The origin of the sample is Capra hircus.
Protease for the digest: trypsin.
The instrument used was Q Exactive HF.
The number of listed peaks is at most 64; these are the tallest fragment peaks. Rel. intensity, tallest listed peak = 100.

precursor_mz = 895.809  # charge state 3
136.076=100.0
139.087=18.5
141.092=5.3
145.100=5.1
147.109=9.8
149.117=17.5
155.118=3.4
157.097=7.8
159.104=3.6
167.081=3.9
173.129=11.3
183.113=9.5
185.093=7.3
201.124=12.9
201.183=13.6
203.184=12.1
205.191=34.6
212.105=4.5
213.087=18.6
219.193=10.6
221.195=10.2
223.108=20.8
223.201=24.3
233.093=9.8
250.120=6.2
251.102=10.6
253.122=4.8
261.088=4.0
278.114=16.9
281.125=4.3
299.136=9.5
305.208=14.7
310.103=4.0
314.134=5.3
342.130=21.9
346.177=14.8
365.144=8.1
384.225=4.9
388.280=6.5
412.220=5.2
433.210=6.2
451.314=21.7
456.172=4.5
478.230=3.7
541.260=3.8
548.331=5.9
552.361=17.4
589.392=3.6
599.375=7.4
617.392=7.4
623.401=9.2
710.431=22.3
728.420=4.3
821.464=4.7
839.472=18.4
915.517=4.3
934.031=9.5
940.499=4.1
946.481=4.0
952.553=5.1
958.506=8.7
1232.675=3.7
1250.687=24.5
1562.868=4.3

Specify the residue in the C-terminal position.
Lysine, symbol K.

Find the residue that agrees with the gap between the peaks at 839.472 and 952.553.
Gap 113.081: leucine or isoleucine (L/I), residue mass 113.084.

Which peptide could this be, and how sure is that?
ISYNPDEPSK(+304.21)PSNIESATK(+304.21), probability 99%

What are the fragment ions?
y1 = 451.314; y2 = 552.361; y3 = 623.401; y4 = 710.431; y5 = 839.472; y6 = 952.553; y9 = 1250.687; y12++ = 934.031; b2 = 201.124; b4 = 478.230; y5-H2O = 821.464; y9-H2O = 1232.675; b2-H2O = 183.113; b3-H2O = 346.177; a2 = 173.129; int EPS = 314.134; int PDE = 342.130; int SYN = 365.144; int PSNI = 412.220; int NPDE = 456.172; int PSNIE = 541.260; int PSK(+304.21)-H2O = 599.375; int PSK(+304.21) = 617.392; int PSK(+304.21)PSN = 915.517; int PDEPSK(+304.21) = 958.506; Y immonium = 136.076

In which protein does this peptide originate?
Fibrinogen gamma chain (A0A8C2XWS3), residues 111 to 129 (other genes whose proteins hold it: 1).

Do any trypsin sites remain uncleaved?
No missed sites.